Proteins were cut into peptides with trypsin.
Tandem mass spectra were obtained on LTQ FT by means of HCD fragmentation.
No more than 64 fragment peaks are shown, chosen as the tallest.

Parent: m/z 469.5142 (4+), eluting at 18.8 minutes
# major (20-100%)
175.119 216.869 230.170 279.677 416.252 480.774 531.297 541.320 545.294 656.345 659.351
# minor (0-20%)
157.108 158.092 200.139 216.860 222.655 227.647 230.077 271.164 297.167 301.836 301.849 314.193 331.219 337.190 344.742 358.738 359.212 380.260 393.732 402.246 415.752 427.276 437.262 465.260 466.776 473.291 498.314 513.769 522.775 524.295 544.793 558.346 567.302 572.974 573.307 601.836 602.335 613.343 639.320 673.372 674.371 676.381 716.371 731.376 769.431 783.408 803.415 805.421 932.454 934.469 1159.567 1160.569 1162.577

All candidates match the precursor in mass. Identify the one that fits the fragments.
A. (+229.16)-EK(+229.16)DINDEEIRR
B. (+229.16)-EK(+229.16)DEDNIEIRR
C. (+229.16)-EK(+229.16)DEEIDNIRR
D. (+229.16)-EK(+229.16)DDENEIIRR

(+229.16)-EK(+229.16)DEEIDNIRR, listed as C. Match counts for b and y ions: 9 for A, 10 for B, 18 for C and 10 for D.

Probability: 0.99
Peak annotations: y1 +R at 175.119 | y2 +R at 331.219 | y3++ +I at 222.655 | y4 +N at 558.346 | y4++ at 279.677 | y5 +D at 673.372 | y5++ at 337.190 | y6++ +I at 393.732 | y8++ +EE at 522.775 | y9 +D at 1159.567 | b1 +(+229.16)-E at 359.212 | b2++ +K(+229.16) at 358.738 | b3++ +D at 416.252 | b4++ +E at 480.774 | b5++ +E at 545.294 | b6++ +I at 601.836 | b7++ +D at 659.351 | b8++ +N at 716.371 | y1-H2O at 157.108 | y1-NH3 at 158.092 | y2-NH3 at 314.193 | y3-NH3 at 427.276 | y4-NH3 at 541.320 | y4-NH3++ at 271.164 | y5-NH3 at 656.345 | y6-NH3 at 769.431 | y8-H2O++ at 513.769 | p-NH3++++ at 465.260 | int(DN) at 230.077 | int(K(+229.16)D) at 473.291 | int(K(+229.16)DE) at 602.335 | int(K(+229.16)DEE) at 731.376 | whole tag at 230.170 | y9 iso1 at 1160.569